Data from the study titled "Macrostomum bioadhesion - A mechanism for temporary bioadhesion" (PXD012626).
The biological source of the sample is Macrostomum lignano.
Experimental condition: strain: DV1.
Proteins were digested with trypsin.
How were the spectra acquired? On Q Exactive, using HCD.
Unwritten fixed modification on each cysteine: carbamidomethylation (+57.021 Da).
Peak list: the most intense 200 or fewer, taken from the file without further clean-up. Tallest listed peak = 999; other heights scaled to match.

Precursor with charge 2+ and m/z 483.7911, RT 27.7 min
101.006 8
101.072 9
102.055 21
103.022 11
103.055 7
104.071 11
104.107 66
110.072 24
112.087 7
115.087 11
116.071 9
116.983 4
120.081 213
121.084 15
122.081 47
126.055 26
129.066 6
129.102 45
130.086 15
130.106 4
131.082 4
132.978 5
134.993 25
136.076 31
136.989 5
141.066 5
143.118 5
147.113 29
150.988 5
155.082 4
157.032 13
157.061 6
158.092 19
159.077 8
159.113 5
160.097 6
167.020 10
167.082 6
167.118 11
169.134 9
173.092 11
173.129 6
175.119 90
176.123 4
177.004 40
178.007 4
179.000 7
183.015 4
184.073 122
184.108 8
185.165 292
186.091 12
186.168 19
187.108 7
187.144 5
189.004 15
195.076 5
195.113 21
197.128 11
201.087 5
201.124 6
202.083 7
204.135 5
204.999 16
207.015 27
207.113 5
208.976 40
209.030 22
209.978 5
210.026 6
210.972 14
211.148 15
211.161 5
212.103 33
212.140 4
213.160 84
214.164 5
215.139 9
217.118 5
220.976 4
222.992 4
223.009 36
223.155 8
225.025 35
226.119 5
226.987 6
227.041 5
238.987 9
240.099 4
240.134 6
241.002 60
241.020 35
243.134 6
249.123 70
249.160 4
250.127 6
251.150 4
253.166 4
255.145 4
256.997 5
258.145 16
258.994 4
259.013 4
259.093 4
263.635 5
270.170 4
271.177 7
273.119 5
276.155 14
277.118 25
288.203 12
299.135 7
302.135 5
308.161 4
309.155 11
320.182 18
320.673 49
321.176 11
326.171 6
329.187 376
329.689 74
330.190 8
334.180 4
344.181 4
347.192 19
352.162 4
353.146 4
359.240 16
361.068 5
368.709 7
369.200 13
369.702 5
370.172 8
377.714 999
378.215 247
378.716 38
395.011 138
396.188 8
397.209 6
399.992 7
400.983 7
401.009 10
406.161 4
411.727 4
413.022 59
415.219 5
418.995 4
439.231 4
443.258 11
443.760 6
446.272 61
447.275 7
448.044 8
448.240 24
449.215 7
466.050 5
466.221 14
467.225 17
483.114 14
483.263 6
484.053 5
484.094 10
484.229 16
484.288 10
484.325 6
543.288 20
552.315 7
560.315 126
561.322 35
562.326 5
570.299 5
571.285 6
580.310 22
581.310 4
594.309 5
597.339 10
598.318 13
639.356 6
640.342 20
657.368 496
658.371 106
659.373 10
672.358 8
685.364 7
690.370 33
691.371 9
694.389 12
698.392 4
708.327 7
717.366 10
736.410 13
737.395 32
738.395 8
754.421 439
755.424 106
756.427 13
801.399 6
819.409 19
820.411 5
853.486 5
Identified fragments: 175.119 = y1 +R, 288.203 = y2 +L, 359.240 = y3 +A, 446.272 = y4 +S, 560.315 = y5 +N, 657.368 = y6 +P, 329.187 = y6²⁺, 754.421 = y7 +P, 377.714 = y7²⁺, 853.486 = y8 +V, 213.160 = b2 +IV, 158.092 = y1-NH3, 271.177 = y2-NH3, 543.288 = y5-NH3, 639.356 = y6-H2O, 640.342 = y6-NH3, 320.182 = y6-H2O²⁺, 320.673 = y6-NH3²⁺, 736.410 = y7-H2O, 737.395 = y7-NH3, 368.709 = y7-H2O²⁺, 369.200 = y7-NH3²⁺, 185.165 = a2, 131.082 = SA-CO internal, 141.066 = SA-H2O internal, 159.077 = SA internal, 167.118 = PP-CO internal, 169.134 = VP-CO internal, 184.073 = NS-H2O internal, 184.108 = PN-CO internal, 195.113 = PP internal, 197.128 = VP internal, 202.083 = NS internal, 212.103 = PN internal, 273.119 = NSA internal, 299.135 = PNS internal, 309.155 = PPN internal, 370.172 = PNSA internal, 396.188 = PPNS internal, 467.225 = PPNSA internal, 580.310 = PPNSAL internal, 112.087 = imm. R-NH3, 176.123 = y1 13C, 186.168 = a2 13C, 214.164 = b2 13C, 321.176 = y6-NH3²⁺ 13C, 329.689 = y6²⁺ 13C, 330.190 = y6²⁺ 13C2, 369.702 = y7-NH3²⁺ 13C, 378.215 = y7²⁺ 13C, 378.716 = y7²⁺ 13C2, 447.275 = y4 13C, 561.322 = y5 13C, 562.326 = y5 13C2, 581.310 = PPNSAL internal 13C, 658.371 = y6 13C, 659.373 = y6 13C2, 738.395 = y7-NH3 13C, 755.424 = y7 13C, 756.427 = y7 13C2
Match: IVPPNSALR
Confidence: 0.99
Modified residues: none | Calculated monoisotopic mass: 965.5658 Da | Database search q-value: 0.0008 | Precursor neutral mass: 965.568 Da | Order not fixed by the main ion series: none